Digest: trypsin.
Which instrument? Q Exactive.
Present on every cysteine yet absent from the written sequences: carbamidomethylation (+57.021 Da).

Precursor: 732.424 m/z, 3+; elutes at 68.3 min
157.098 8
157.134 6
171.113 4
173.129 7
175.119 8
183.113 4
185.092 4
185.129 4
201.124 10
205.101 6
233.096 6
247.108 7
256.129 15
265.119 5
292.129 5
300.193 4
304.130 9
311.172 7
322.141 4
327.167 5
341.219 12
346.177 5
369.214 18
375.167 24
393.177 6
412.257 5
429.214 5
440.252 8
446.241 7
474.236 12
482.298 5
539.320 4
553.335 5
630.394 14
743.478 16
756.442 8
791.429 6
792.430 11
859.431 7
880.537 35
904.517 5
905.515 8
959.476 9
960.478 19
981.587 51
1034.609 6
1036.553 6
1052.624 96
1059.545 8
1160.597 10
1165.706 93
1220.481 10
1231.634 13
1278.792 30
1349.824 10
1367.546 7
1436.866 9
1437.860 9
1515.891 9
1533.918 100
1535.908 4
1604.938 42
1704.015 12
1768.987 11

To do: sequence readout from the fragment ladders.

The precursor, m/z 732.424 with charge state 3+, has neutral mass 2194.250 Da.

From a start of water plus a proton (19.018), the y ions read from the C-terminal end:
y1 175.119: +156.101 = R
y ion 630.394: +455.275 = a gap, not read here
y ion 743.478: +113.084 = L/I
y ion 880.537: +137.059 = H
y ion 981.587: +101.050 = T
y ion 1052.624: +71.037 = A
y ion 1165.706: +113.082 = L/I
y ion 1278.792: +113.086 = L/I
y ion 1349.824: +71.032 = A
y ion 1436.866: +87.042 = S
y ion 1533.918: +97.052 = P
y ion 1604.938: +71.020 = A
y ion 1704.015: +99.077 = V
End of the y ladder to MH+: 491.24 = a gap, not read here

Reading the b ions from the N-terminus, with a proton (1.007) as the start:
b ion 292.129: +291.122 = a gap that could be Q + Y
b ion 393.177: +101.048 = T

Between the cleavages of b 393.177 and y 1704.015, by the precursor mass: 99.07 = V

Putting the steps together: {291.122}TVVAPSALLATHL{455.275}R. This is not a full sequence. I and L are not distinguished.

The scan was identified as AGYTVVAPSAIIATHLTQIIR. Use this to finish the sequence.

Gap 291.122 -> AGY (291.122)
Gap 455.275 -> TQII (455.274)
The whole peptide comes to 2194.247 Da, against 2194.250 measured.

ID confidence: 0.99
Marked peaks: 175.119 y1 | 630.394 y5 | 743.478 y6 | 880.537 y7 | 981.587 y8 | 1052.624 y9 | 1165.706 y10 | 1278.792 y11 | 1349.824 y12 | 1436.866 y13 | 1533.918 y14 | 1604.938 y15 | 1704.015 y16 | 292.129 b3 | 393.177 b4 | 1034.609 y9-H2O | 1515.891 y14-H2O | 375.167 b4-H2O | 474.236 b5-H2O | 157.098 PS-CO internal | 157.134 AI-CO internal | 171.113 VA internal | 173.129 TV-CO internal | 183.113 TV-H2O internal | 185.092 PS internal | 185.129 AI internal | 201.124 TV internal | 247.108 YT-H2O internal | 256.129 APS internal | 265.119 YT internal | 300.193 TVV internal | 304.130 GYT-H2O internal | 322.141 GYT internal | 327.167 APSA internal | 369.214 PSAI internal | 482.298 PSAII internal | 553.335 PSAIIA internal | 1437.860 y13 iso1